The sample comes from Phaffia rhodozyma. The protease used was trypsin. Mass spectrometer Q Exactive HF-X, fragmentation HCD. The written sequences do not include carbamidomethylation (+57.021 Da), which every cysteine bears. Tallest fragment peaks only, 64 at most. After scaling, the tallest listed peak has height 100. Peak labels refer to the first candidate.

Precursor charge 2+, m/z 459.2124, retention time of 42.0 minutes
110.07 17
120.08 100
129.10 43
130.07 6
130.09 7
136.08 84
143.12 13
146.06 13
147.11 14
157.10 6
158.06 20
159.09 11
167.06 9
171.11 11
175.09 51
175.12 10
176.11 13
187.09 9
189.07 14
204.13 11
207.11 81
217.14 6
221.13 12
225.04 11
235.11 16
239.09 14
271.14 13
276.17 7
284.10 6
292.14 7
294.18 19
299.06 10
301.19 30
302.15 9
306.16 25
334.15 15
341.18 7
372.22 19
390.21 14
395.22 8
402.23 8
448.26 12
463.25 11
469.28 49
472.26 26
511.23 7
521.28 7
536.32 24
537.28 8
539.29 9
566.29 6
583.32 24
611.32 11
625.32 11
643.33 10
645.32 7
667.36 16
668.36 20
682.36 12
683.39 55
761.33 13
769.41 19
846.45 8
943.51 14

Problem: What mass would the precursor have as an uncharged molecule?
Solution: A neutral mass of 916.410 Da follows from (m/z − 1.00728) × 2.

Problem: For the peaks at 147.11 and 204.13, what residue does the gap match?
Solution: gap=57.02; residue=glycine (G); residue mass=57.02

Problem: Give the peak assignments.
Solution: F immonium (120.08), a2 (129.10), y1-NH3 (130.09), Y immonium (136.08), y1 (147.11), b2 (157.10), y2 (204.13), y4 (511.23), y6 (761.33)

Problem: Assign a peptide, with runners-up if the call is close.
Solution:
#1 GVSYCFGK - 0.95
Another precursor seems to contribute: MGIMPGHIHTPGK (3+), giving b2 (189.07), y3 (301.19), b3 (302.15), y4 (402.23), y5 (539.29), y8 (846.45), y9 (943.51)